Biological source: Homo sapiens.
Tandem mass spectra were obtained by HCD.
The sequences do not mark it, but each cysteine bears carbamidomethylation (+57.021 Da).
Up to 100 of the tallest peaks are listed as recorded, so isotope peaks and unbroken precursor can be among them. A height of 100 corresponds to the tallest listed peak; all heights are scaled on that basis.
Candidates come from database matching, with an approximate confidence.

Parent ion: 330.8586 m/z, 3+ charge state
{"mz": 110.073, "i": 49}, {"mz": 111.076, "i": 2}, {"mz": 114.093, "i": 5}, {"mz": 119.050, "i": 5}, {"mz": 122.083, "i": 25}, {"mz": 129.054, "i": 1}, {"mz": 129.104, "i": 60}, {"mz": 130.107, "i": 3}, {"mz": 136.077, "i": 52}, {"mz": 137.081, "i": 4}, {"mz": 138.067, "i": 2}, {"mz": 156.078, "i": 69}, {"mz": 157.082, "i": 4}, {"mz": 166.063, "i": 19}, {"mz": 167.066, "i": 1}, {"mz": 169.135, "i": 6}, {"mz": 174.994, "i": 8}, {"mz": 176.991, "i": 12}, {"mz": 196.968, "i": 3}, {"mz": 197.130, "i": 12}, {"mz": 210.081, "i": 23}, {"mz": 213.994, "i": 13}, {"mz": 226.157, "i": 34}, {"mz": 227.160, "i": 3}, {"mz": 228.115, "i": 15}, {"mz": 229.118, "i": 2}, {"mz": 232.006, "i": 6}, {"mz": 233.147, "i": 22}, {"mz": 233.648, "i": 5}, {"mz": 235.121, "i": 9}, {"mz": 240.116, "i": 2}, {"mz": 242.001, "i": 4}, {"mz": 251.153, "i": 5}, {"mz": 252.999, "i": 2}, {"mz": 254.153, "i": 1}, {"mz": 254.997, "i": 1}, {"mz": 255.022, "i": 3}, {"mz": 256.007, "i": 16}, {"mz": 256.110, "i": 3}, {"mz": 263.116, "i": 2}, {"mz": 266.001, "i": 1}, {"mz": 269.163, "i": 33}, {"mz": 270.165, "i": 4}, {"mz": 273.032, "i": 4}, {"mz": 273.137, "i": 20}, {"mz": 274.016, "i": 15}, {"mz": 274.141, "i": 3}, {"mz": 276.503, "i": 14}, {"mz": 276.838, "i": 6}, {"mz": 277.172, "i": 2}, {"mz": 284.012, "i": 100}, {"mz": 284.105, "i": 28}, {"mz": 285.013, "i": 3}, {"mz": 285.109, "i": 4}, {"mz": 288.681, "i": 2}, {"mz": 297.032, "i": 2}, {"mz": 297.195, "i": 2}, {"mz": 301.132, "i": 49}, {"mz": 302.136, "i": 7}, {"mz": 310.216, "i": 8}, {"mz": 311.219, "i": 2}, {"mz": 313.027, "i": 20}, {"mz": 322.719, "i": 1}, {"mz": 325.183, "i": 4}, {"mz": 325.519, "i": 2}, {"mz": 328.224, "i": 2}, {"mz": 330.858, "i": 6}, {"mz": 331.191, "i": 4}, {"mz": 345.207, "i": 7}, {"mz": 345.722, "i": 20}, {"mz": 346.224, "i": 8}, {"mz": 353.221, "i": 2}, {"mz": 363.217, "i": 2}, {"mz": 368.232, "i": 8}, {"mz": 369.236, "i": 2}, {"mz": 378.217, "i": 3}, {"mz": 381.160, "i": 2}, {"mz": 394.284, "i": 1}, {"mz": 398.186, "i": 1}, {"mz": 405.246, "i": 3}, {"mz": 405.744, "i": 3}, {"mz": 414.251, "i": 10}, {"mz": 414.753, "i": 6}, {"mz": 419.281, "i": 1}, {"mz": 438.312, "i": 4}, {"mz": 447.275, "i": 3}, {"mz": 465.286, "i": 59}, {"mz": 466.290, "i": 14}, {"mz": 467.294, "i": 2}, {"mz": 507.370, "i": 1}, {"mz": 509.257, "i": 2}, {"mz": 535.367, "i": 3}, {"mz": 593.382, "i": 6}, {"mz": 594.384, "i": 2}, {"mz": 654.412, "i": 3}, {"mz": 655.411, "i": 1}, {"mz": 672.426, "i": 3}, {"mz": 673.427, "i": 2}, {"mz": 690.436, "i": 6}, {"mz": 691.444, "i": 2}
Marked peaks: 156.078 -> y_1, 269.163 -> y_2, 368.232 -> y_3, 465.286 -> y_4, 233.147 -> y_4(2+), 593.382 -> y_5, 297.195 -> y_5(2+), 690.436 -> y_6, 345.722 -> y_6(2+), 414.251 -> y_7(2+), 276.503 -> y_7(3+), 301.132 -> b_2, 398.186 -> b_3, 138.067 -> y_1-H2O, 251.153 -> y_2-H2O, 447.275 -> y_4-H2O, 288.681 -> y_5-NH3(2+), 509.257 -> b_4-NH3, 273.137 -> a_2, 325.183 -> precursor-NH3(3+), 330.858 -> precursor(3+), 169.135 -> int PV-CO, 197.130 -> int PV, 226.157 -> int PK, 235.121 -> int HP, 310.216 -> int PVL, 363.217 -> int HPK, 438.312 -> int KPVL, 535.367 -> int PKPVL, 110.073 -> imm H, 136.077 -> imm Y, 111.076 -> imm H iso1, 137.081 -> imm Y iso1, 157.082 -> y_1 iso1, 227.160 -> int PK iso1, 233.648 -> y_4(2+) iso1, 270.165 -> y_2 iso1, 274.141 -> a_2 iso1, 276.838 -> y_7(3+) iso1, 277.172 -> y_7(3+) iso2, 302.136 -> b_2 iso1, 311.219 -> int PVL iso1, 325.519 -> precursor-NH3(3+) iso1, 331.191 -> precursor(3+) iso1, 346.224 -> y_6(2+) iso1, 369.236 -> y_3 iso1, 414.753 -> y_7(2+) iso1, 466.290 -> y_4 iso1, 467.294 -> y_4 iso2, 594.384 -> y_5 iso1, 691.444 -> y_6 iso1
Hits:
* YHPKPVLH 99%
Molecular formula: C48H71N13O10 | Mass error: +9.4 ppm | Matched intensity: 58% | Bond coverage: 7 of 7 | Measured neutral mass: 989.554 Da